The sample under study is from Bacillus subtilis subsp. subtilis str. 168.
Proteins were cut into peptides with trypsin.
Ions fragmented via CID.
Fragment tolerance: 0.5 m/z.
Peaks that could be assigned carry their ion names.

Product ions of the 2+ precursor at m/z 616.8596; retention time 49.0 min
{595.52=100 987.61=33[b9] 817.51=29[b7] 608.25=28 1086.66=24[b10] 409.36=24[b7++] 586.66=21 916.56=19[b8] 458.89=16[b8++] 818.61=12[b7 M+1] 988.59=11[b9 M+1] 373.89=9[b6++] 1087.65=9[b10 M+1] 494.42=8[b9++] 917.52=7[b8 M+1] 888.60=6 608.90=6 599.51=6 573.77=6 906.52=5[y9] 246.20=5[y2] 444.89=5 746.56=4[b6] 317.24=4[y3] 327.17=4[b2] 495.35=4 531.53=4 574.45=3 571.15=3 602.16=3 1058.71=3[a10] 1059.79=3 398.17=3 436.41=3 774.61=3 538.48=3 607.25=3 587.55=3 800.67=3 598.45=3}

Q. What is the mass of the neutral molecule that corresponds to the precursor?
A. 1231.705 Da, i.e. (m/z − 1.00728) × 2.

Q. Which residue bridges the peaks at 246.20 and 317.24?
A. Observed 71.04, residue mass 71.04, matched to alanine (A).

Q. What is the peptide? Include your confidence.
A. [Carbamidomethyl]-LRGTFNAVAVK (fairly high, 85%); or something else (very low, 15%)

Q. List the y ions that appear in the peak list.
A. y2, y3 and y9.

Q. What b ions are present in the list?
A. b2, b6, b7, b8, b9 and b10.

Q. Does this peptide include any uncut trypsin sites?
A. 1, after R2.